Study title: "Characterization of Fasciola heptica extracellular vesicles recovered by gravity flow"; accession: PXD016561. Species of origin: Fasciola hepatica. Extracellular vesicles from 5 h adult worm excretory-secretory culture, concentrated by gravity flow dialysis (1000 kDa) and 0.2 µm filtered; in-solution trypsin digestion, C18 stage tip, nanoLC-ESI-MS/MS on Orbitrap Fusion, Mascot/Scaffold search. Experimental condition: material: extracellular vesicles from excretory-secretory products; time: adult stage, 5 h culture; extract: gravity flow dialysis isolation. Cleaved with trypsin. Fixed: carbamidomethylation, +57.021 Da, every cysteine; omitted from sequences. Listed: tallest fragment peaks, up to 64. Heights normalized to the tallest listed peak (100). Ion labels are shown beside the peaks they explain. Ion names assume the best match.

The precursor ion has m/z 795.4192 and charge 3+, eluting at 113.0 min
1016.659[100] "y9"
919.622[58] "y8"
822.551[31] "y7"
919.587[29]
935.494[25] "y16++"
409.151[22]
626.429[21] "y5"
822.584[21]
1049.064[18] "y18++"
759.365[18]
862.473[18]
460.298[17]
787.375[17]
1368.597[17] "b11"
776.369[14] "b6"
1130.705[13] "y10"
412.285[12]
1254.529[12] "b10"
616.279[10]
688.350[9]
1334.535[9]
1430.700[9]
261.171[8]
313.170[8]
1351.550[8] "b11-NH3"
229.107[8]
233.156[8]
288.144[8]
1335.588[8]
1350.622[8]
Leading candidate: WTNLFNEGYENPPPVILRPK [90%]
Modified residues: none; Error: +1.4 ppm; Matched intensity: 56%; Bonds covered: 8 of 19; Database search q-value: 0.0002; From protein: Uncharacterized protein (D915_005063, A0A4E0S186); Location: 80-99; Order not shown by the fragments: W1-T2, N3-L4, F5-N6, E7-E10, P14-V15, I16-K20